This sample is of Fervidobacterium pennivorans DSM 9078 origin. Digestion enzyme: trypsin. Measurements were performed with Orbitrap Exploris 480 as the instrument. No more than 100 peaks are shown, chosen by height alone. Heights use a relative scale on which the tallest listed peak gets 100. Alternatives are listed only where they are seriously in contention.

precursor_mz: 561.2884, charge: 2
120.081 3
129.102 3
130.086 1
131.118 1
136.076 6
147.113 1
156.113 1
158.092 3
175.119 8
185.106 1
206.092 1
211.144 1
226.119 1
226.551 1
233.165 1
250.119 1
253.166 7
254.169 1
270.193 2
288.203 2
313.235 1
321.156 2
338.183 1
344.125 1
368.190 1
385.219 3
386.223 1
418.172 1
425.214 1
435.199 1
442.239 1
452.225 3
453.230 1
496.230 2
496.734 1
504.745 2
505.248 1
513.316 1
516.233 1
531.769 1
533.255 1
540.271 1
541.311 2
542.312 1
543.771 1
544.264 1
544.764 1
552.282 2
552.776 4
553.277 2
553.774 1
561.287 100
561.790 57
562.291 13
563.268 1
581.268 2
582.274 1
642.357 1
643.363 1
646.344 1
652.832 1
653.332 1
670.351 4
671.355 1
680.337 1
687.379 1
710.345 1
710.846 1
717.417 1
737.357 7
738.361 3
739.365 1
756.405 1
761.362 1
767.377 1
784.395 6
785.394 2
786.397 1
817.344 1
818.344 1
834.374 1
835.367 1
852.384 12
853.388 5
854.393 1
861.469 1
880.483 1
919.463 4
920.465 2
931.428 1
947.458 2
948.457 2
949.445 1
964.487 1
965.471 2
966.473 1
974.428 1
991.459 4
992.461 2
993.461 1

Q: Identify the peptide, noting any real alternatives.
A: IRDGVENYR
ID confidence: high

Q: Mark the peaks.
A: 561.287 = parent^2 | 561.790 = parent^2 13C | 562.291 = parent^2 13C2 | 852.384 = y7 | 175.119 = y1 | 737.357 = y6 | 253.166 = b2-NH3 | 784.395 = b7 | 136.076 = Imm-Y | 853.388 = y7 13C | 991.459 = y8-NH3 | 670.351 = b6 | 552.776 = parent-NH3^2 | 919.463 = a8 | 452.225 = y3 | 385.219 = b3 | 738.361 = y6 13C | 158.092 = y1-NH3 | 785.394 = b7 13C | 992.461 = y8-NH3 13C | 270.193 = b2 | 553.277 = parent-NH3^2 13C | 496.230 = y8-NH3^2 | 947.458 = b8 | 541.311 = b5 | 920.465 = a8 13C | 504.745 = y8^2 | 581.268 = y4 | 552.282 = parent-H2O^2 | 948.457 = b8 13C | 321.156 = y2-NH3 | 671.355 = b6 13C | 642.357 = a6 | 834.374 = y7-H2O | 513.316 = a5 | 496.734 = y8-NH3^2 13C | 338.183 = y2 | 854.393 = y7 13C2 | 435.199 = y3-NH3 | 505.248 = y8^2 13C | 680.337 = y5 | 254.169 = b2-NH3 13C | 425.214 = b4-NH3 | 453.230 = y3 13C | 368.190 = b3-NH3 | 993.461 = y8-NH3 13C2 | 542.312 = b5 13C | 386.223 = b3 13C | 442.239 = b4 | 739.365 = y6 13C2 | 582.274 = y4 13C | 553.774 = parent-NH3^2 13C2 | 786.397 = b7 13C2 | 643.363 = a6 13C

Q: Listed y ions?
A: y1, y2, y3, y4, y5, y6, y7 and y8.

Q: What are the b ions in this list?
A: b2, b3, b4, b5, b6, b7 and b8.